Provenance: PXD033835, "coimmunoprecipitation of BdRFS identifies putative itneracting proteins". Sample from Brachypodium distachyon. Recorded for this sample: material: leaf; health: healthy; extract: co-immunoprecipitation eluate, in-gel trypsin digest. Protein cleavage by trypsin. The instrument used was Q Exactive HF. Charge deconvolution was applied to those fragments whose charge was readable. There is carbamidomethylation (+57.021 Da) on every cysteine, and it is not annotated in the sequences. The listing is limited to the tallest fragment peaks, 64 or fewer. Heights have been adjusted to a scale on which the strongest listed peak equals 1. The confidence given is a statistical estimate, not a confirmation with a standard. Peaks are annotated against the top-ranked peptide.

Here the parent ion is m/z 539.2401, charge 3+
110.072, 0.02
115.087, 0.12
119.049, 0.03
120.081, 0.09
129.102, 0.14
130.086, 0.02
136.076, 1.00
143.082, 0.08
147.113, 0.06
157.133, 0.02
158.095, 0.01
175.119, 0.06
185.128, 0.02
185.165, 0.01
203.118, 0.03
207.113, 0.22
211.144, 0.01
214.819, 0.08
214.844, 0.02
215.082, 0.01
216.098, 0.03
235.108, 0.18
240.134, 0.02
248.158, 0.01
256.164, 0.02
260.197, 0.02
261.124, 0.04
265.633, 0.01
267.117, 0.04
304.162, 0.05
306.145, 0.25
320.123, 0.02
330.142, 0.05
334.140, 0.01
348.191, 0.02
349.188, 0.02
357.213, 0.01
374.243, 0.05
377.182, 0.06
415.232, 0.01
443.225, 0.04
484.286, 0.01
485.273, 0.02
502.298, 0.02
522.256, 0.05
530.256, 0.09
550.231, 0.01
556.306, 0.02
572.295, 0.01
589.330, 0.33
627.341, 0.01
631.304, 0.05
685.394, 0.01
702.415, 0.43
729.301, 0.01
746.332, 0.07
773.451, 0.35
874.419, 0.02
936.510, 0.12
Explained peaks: 120.081 = Imm-F | 158.095 = y1-NH3+ | 175.119 = y1+ | 265.633 = y4++ | 267.117 = a2+ | 304.162 = y2+ | 530.256 = y4+ | 550.231 = b5-CH4SO+ | 631.304 = y5+ | 729.301 = y6-NH3+ | 746.332 = y6+ | 874.419 = y7+
First choice: M(+15.99)FGDFQKDTPEER
Confidence in the match: 0.90
Calculated monoisotopic mass: 1614.6984 Da | Precursor error: +0.0 ppm | Matched intensity: 11% | Cleavages seen: 6 of 12 | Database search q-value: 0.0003 | Species: Brachypodium distachyon | Observed mass: 1614.698 Da | Residues the ladder does not order: M1-Q6, P10-E11